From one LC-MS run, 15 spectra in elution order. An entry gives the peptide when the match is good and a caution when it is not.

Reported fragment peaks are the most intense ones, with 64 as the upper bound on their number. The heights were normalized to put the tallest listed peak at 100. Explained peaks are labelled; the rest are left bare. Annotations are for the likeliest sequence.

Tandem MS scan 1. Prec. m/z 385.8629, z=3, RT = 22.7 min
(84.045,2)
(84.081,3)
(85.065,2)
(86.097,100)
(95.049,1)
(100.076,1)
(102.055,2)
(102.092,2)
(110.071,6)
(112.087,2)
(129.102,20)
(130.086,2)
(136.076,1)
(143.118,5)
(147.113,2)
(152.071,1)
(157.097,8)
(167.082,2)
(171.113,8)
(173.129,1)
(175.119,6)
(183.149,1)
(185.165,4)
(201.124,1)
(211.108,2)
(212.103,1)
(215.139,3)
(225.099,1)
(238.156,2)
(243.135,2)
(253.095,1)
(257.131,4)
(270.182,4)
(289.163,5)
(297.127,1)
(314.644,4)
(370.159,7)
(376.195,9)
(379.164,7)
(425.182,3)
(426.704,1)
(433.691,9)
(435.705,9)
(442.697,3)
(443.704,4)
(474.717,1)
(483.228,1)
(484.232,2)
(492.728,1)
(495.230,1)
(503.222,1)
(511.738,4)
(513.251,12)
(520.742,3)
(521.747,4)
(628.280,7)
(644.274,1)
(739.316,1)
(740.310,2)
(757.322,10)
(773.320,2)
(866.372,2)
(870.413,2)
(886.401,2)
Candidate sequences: no peptide assigned
Observed mass: 1154.567 Da

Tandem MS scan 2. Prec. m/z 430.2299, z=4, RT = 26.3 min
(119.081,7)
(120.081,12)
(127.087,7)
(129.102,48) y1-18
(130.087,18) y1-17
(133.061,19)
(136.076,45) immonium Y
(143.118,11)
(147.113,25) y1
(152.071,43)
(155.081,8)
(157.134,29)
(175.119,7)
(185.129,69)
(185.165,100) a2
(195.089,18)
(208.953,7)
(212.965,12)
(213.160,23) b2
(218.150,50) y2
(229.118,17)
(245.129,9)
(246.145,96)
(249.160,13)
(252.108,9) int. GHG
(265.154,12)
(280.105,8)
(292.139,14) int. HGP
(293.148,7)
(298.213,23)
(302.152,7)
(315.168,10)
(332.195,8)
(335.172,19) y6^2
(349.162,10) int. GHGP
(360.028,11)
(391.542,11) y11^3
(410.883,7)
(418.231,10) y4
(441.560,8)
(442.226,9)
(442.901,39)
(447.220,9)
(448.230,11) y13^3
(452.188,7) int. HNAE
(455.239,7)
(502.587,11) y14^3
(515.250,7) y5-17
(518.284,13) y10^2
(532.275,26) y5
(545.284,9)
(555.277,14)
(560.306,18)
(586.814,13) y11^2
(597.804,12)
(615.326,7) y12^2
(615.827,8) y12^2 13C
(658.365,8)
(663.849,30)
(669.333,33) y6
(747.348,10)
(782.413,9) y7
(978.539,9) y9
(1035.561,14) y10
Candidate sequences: {"VIYP(ox)GHGPVIHNAEAK": "low, 55%"}
Observed mass: 1716.890 Da

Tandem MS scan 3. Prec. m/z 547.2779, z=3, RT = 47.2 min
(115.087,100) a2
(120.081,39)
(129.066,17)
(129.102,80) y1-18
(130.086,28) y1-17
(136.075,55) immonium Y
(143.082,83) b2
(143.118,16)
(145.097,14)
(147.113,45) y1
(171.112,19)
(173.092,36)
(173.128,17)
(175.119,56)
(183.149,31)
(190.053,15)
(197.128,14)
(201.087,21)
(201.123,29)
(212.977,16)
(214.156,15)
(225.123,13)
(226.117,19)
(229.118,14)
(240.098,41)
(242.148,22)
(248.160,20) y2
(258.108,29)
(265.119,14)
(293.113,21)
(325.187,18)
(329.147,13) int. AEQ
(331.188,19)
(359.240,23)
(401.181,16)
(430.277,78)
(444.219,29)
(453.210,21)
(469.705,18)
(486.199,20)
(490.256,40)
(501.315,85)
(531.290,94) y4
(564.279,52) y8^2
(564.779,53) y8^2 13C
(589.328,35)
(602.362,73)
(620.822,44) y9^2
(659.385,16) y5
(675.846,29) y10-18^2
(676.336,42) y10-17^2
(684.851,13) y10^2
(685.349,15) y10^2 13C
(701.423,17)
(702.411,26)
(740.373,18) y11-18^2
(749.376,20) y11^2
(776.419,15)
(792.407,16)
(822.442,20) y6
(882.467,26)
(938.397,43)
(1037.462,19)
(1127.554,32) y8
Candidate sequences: {"AAEQISW(diox)YKPWTK": "fairly high, 90%"}
Chemical formula: C77H110N18O22
Calculated monoisotopic mass: 1638.8042 Da
Precursor error: +4.7 ppm
Observed mass: 1638.812 Da
Order not shown by the fragments: S6-W7, P10-W11

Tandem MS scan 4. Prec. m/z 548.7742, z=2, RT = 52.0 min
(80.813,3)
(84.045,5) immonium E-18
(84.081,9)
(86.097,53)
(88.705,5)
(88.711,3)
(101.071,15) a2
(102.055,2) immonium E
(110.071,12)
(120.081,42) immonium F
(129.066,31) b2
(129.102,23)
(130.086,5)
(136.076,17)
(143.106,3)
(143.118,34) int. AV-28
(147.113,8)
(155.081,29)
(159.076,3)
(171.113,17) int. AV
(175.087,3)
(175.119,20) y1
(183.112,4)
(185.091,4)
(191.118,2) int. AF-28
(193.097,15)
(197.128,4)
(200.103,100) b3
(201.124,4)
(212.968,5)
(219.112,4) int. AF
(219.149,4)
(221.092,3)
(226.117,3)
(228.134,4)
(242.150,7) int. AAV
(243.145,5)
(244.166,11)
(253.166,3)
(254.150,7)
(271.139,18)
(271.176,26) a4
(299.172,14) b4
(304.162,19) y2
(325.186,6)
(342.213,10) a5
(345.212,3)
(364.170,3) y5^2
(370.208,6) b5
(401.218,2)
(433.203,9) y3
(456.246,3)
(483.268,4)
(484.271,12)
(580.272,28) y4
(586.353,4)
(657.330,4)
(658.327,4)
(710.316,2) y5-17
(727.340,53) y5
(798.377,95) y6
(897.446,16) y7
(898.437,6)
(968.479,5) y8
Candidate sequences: {"GAAVAFFEER": "high, 99%"}
Chemical formula: C50H73N13O15
Calculated monoisotopic mass: 1095.5349 Da
Precursor error: -1.0 ppm
Observed mass: 1095.534 Da
Order not shown by the fragments: G1-A2

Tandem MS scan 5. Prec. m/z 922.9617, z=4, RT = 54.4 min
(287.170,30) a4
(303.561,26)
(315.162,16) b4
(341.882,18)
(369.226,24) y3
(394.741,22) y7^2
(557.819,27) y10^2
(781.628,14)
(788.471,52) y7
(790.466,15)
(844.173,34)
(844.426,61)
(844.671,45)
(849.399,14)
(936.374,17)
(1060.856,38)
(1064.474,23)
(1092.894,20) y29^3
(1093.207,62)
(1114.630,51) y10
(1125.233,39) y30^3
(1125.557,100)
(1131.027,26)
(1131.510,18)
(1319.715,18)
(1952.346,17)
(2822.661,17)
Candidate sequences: {"SGGLPPPEPDSESKPEWELDQGLQPQTPPPKPPR isolated at M+1": "low, 55%"}
Observed mass: 3687.818 Da (M+1 peak)

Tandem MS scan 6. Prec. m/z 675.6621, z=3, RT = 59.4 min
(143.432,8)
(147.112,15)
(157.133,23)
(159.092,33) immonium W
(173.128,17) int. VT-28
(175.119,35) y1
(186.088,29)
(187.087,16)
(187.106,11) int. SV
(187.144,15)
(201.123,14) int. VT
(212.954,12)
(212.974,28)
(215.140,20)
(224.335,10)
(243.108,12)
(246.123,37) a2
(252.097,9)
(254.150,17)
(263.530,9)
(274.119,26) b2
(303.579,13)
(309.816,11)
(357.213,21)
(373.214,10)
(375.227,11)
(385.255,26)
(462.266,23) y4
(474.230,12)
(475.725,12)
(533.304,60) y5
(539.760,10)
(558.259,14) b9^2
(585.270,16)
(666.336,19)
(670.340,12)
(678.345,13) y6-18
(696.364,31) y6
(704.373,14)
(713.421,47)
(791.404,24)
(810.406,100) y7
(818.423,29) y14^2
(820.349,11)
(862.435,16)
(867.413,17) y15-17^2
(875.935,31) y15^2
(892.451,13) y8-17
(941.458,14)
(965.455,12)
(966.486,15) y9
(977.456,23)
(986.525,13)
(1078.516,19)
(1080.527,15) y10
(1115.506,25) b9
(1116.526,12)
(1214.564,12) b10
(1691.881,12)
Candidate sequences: {"SWDWRNVNGVNYASVTR isolated at M+1": "high, 99%"}
Chemical formula: C89H130N28O27
Calculated monoisotopic mass: 2022.9660 Da
Observed mass: 2023.964 Da (M+1 peak)
Order not shown by the fragments: S1-W2, W4-V7, S14-T16

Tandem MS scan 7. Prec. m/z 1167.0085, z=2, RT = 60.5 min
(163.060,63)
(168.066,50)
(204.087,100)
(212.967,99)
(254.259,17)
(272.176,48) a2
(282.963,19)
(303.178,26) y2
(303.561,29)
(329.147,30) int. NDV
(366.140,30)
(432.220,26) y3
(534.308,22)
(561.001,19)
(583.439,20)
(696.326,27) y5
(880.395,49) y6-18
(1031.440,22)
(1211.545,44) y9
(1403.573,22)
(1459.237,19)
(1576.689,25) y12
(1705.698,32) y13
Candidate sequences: {"WINDVEDSYGQQW(ox)TYEQR": "very low, 35%"}
Observed mass: 2332.002 Da

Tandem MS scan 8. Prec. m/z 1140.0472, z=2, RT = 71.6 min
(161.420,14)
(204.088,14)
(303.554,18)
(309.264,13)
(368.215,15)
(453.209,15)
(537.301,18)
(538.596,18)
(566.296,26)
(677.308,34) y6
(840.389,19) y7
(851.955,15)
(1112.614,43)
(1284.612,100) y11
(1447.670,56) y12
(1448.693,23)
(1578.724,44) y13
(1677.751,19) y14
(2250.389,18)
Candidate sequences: {"SVQSSLVMYPIYAYGSEEQK": "fairly high, 90%"}
Chemical formula: C102H155N23O34S
Calculated monoisotopic mass: 2278.0828 Da
Precursor error: -1.3 ppm
Observed mass: 2278.080 Da
Order not shown by the fragments: S1-L6, P10-A13, G15-K20

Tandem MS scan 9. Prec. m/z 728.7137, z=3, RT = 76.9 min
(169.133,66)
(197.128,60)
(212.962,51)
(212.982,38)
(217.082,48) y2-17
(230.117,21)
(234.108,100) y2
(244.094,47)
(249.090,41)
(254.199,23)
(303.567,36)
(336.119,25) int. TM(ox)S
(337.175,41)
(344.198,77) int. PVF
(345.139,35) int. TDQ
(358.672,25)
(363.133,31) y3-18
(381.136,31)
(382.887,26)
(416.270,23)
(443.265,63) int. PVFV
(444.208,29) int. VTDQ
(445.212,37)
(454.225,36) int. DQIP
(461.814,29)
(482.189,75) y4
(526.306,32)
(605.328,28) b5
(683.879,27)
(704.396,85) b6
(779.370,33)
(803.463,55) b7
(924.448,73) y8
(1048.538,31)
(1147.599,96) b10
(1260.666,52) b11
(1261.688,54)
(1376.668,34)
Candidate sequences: {"VKDVYVVTDQIPVFVTM(ox)SQ": "fairly high, 90%"}
Chemical formula: C99H158N22O31S
Calculated monoisotopic mass: 2183.1184 Da
Precursor error: +0.4 ppm
Observed mass: 2183.119 Da
Order not shown by the fragments: V1-Y5, T8-Q10, P12-V15, T16-M17, S18-Q19

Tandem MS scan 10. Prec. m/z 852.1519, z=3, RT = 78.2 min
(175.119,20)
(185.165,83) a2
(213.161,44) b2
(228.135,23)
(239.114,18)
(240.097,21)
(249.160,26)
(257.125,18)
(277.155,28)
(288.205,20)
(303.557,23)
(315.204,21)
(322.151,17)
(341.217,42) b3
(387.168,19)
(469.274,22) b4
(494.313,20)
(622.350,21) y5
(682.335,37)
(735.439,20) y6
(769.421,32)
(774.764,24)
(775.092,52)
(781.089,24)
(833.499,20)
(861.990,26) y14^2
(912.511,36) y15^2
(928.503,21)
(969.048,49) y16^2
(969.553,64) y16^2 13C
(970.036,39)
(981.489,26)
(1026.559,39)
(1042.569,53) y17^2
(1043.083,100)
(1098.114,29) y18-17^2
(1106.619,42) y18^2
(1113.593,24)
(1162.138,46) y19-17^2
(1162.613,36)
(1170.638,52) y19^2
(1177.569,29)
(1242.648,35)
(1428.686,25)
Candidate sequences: {"LVQQFLTLRPDQQLHIFNTLK isolated at M+2": "fairly high, 90%"}
Chemical formula: C118H190N32O31
Calculated monoisotopic mass: 2551.4275 Da
Observed mass: 2553.434 Da (M+2 peak)
Order not shown by the fragments: L1-V2, L8-H15, F17-K21

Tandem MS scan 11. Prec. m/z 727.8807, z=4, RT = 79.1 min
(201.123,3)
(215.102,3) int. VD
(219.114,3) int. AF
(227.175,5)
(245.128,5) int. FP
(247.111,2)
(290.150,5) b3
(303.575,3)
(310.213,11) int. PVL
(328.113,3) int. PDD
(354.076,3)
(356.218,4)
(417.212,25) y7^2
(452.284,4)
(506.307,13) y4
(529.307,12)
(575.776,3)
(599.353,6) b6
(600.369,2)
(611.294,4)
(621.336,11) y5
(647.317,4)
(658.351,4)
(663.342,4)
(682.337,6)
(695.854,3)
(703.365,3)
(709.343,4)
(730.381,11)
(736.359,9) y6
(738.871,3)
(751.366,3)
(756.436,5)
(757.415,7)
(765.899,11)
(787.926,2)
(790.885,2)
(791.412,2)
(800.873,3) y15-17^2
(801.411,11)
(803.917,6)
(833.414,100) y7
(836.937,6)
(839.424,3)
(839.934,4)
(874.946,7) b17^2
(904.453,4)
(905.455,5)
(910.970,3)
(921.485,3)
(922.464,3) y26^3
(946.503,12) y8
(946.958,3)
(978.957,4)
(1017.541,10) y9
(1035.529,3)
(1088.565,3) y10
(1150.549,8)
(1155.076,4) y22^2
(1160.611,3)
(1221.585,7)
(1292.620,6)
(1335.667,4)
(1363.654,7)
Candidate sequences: {"AAFPVLPNVRPGAVDEDAAALPDDIAFR isolated at M+1": "fairly high, 90%"}
Chemical formula: C131H203N35O40
Calculated monoisotopic mass: 2906.4927 Da
Observed mass: 2907.494 Da (M+1 peak)
Order not shown by the fragments: P4-L6, P7-D17, I25-R28

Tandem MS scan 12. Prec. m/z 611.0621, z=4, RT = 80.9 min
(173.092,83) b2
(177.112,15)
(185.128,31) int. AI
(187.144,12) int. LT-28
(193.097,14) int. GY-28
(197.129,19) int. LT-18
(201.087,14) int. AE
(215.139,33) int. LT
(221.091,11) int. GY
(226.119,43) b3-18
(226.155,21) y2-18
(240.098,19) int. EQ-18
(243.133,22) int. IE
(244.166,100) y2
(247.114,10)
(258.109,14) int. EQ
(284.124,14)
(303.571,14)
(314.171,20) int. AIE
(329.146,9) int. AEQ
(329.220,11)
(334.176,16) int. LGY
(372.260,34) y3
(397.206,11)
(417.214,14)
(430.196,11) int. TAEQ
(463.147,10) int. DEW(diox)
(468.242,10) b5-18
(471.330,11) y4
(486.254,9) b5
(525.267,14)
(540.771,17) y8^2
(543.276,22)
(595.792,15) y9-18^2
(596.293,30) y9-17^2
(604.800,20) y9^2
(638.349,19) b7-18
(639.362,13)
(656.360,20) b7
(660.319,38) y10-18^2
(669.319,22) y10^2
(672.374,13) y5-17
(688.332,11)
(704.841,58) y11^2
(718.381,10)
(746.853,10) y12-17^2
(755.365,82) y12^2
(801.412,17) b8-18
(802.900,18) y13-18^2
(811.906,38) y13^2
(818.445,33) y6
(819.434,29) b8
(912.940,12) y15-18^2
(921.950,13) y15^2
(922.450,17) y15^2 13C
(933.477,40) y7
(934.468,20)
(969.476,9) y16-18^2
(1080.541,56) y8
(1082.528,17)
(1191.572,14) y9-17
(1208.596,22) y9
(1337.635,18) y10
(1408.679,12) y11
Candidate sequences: {"ATAIELGYLTAEQFDEW(diox)VKPK": "fairly high, 90%"}
Chemical formula: C112H169N25O36
Calculated monoisotopic mass: 2440.2162 Da
Precursor error: +1.3 ppm
Observed mass: 2440.219 Da
Order not shown by the fragments: A1-T2, A3-E5, E16-W17, P20-K21

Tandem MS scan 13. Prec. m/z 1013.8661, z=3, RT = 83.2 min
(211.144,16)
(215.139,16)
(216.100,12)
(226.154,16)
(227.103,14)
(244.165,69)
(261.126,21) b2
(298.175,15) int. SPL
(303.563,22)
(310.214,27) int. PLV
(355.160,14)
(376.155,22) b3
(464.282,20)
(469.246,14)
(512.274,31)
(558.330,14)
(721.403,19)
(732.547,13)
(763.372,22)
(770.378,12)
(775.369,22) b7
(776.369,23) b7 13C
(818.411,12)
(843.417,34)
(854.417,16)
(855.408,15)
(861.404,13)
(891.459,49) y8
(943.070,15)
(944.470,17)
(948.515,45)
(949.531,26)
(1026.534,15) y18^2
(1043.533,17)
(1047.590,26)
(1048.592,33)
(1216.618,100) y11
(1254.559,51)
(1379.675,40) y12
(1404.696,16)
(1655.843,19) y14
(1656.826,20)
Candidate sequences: {"IM(ox)DATNILVSPLVYLYPDIPKEDAFGK isolated at M+1": "fairly high, 90%"}
Chemical formula: C141H220N30O42S
Calculated monoisotopic mass: 3037.5722 Da
Observed mass: 3038.576 Da (M+1 peak)
Order not shown by the fragments: I1-M2, A4-I7, L8-V9, S10-V13, Y14-L15, P17-I19, P20-K27

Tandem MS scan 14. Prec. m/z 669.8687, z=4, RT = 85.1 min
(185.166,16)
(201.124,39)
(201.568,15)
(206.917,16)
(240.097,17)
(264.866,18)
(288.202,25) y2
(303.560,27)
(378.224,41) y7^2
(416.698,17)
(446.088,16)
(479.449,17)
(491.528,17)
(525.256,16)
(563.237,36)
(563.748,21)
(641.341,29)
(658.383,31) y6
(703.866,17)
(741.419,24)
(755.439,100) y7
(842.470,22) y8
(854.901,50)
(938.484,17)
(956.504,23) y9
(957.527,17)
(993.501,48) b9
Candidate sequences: {"KLDTMGFTVLATVLDLNSPGALELR isolated at M+2": "fairly high, 90%"}
Chemical formula: C119H200N30O37S
Calculated monoisotopic mass: 2673.4411 Da
Observed mass: 2675.446 Da (M+2 peak)
Order not shown by the fragments: K1-V9, L10-L16, G20-E23, L24-R25

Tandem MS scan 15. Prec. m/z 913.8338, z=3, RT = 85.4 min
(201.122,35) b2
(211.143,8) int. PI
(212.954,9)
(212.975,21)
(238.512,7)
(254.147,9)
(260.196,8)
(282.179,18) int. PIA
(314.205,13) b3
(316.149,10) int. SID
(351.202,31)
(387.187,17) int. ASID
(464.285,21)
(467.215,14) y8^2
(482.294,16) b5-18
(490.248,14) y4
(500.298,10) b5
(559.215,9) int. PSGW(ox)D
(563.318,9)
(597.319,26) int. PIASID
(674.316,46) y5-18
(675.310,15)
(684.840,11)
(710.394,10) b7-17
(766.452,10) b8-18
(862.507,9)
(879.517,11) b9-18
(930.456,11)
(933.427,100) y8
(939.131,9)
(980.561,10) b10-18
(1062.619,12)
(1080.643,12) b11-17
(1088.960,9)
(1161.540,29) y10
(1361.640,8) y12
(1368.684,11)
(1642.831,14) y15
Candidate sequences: {"SILSVLNGLTVPIASIDIPSGW(ox)DVEK": "very low, 35%", "SILSVLNGLTVPIASIDIP(ox)SGWDVEK": "very low, 5%"}
Observed mass: 2738.480 Da

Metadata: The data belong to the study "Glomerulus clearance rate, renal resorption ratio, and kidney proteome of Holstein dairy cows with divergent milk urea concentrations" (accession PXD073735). In terms of species, the sample is from Bos taurus. Peptides were generated by digestion with trypsin. Instrument: Q Exactive HF.